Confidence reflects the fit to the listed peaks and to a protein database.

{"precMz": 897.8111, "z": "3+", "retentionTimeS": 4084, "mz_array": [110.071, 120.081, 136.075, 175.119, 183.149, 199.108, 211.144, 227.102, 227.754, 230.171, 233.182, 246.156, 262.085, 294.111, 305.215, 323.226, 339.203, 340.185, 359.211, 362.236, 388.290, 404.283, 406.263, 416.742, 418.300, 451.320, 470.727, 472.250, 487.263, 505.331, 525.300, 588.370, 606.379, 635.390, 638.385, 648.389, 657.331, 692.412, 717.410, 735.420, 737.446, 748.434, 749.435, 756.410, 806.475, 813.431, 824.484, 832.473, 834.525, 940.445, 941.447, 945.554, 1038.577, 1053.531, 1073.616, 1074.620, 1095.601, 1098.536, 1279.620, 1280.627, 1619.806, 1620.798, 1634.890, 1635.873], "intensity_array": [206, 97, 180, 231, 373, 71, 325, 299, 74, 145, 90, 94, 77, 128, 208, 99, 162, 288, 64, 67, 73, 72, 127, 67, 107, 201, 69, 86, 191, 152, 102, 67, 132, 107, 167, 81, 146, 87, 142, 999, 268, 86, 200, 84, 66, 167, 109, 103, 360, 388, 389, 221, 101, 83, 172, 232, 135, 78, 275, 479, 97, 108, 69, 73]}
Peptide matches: {"[+304.2071]-TVTEPIQPLEPELPGEGQPEAR": "99%"}
Precursor mass error: +1.0 ppm | Backbone bonds with an ion: 14 of 21 | Protein: DNA-directed RNA polymerase I subunit RPA34 (POLR1G, O15446) | Organism: Homo sapiens | Peptide ends: one end was not made by the enzyme
What each peak is: 175.119 = y1 | 246.156 = y2 | 305.215 = whole tag | 339.203 = int(PIQ) | 340.185 = int(EPI) | 406.263 = b1 | 470.727 = y9++ | 472.250 = y4 | 505.331 = b2 | 588.370 = b3-H2O | 606.379 = b3 | 657.331 = y6 | 717.410 = b4-H2O | 735.420 = b4 | 832.473 = b5 | 940.445 = y9 | 941.447 = y9 isotope | 945.554 = b6 | 1053.531 = y10 | 1073.616 = b7 | 1279.620 = y12

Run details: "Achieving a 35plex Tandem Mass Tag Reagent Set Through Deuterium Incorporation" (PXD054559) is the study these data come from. organism=Homo sapiens. Conditions of this sample: material: cells. Enzyme: trypsin. Dissociation method: HCD.